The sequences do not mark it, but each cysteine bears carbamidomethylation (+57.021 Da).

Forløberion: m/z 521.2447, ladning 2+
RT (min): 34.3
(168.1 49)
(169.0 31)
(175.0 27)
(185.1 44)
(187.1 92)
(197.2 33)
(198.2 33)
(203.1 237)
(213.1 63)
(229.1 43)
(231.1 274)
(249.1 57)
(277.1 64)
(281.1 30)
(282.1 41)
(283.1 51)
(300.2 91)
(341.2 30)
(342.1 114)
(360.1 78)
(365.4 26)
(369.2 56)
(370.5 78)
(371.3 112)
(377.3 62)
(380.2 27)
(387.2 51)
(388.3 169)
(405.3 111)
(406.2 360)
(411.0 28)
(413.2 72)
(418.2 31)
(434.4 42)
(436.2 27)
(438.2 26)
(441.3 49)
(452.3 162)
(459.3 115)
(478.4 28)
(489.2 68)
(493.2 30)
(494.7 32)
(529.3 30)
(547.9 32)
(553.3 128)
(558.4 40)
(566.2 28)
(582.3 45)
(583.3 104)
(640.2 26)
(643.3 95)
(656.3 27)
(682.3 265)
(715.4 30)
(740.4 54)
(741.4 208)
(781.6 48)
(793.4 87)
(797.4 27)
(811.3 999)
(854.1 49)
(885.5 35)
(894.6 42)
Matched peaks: [(365.4, "y3 +FAK"), (452.3, "y4 +S"), (553.3, "y5 +T"), (682.3, "y6 +E"), (811.3, "y7 +E"), (406.2, "y7^2+"), (231.1, "b2 +TE"), (360.1, "b3 +E"), (489.2, "b4 +E"), (793.4, "y7-18"), (213.1, "b2-18"), (342.1, "b3-18"), (203.1, "a2")]
Proposed sequence: TEEETSFAK (prob. 99%)
Modified residues: none
Formula: C44H68N10O19
Theoretical neutral mass: 1040.4662 Da
Error: +8.3 ppm
Intensity explained: 51%
Bond coverage: 5 of 8
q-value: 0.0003
Measured neutral mass: 1040.475 Da
Stretches of unproven order: T1-E2, F7-K9

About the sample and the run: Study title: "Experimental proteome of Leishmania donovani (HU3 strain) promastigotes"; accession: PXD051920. Source organism: Leishmania donovani. Experimental condition: strain: HU3; material: promastigote cells; time: mid-logarithmic growth phase; medium: RPMI with 10% fetal bovine serum and hemin. The sample was digested using trypsin. Mass spectrometer: LTQ Orbitrap Velos. Fragment m/z values are accurate only to about 0.5.